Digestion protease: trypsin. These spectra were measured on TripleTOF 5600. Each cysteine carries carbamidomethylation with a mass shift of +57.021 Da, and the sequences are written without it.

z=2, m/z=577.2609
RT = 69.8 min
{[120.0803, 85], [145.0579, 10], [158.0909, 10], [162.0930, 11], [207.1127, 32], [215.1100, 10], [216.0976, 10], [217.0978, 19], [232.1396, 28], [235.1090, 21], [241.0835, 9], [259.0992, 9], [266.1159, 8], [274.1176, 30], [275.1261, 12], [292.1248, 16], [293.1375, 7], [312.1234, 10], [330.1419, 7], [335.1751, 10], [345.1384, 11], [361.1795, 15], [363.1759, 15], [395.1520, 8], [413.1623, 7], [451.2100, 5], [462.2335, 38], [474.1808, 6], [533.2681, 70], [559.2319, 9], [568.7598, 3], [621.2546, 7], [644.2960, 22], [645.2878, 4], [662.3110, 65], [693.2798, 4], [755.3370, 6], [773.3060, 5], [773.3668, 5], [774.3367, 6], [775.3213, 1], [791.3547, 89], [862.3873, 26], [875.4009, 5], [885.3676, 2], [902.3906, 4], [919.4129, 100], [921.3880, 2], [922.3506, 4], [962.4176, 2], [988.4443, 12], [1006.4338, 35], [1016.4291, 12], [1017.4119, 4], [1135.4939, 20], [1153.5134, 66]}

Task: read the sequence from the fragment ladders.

With m/z 577.2609 and charge 2+, the precursor has a neutral mass of 1152.507 Da.

Starting from water plus a proton (19.018), the y series reads from the C-terminus:
y2 232.1396: +213.1218 = a gap that could be G + R, or N + V
y3 361.1795: +129.0399 = E
y4 462.2335: +101.0540 = T
y5 533.2681: +71.0346 = A
y6 662.3110: +129.0429 = E
y7 791.3547: +129.0437 = E
y8 862.3873: +71.0326 = A
y9 919.4129: +57.0256 = G
y10 1006.4338: +87.0209 = S
Last y ion to whole peptide (MH+): 147.08 = F

b ions: N-terminus first, starting mass one proton (1.007):
b2 235.1090: +234.1017 = a gap that could be A + Y, or F + S, or H + P
b3 292.1248: +57.0158 = G
b? 621.2546: +329.1298 = residues not identified by this step

These singly charged ions give only part of the sequence: FSGAEEATE[213.1218 Da].

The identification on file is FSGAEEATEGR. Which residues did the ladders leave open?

GR weighs 213.123, for the gap of 213.1218.
Total: 1152.505 Da calculated, 1152.507 Da from the precursor.

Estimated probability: 0.99
Ion assignments: 232.1396 (y(2) +GR) | 361.1795 (y(3) +E) | 462.2335 (y(4) +T) | 533.2681 (y(5) +A) | 662.3110 (y(6) +E) | 791.3547 (y(7) +E) | 862.3873 (y(8) +A) | 919.4129 (y(9) +G) | 1006.4338 (y(10) +S) | 235.1090 (b(2) +FS) | 292.1248 (b(3) +G) | 621.2546 (b(6) +AEE) | 158.0909 (y(1)-NH3) | 215.1100 (y(2)-NH3) | 644.2960 (y(6)-H2O) | 645.2878 (y(6)-NH3) | 774.3367 (y(7)-NH3) | 902.3906 (y(9)-NH3) | 451.2100 (y(9)-H2O^2) | 988.4443 (y(10)-H2O) | 217.0978 (b(2)-H2O) | 274.1176 (b(3)-H2O) | 775.3213 (b(8)-H2O) | 207.1127 (a(2)) | 1153.5134 (precursor) | 216.0976 (internal SGA) | 345.1384 (internal SGAE) | 120.0803 (immonium F)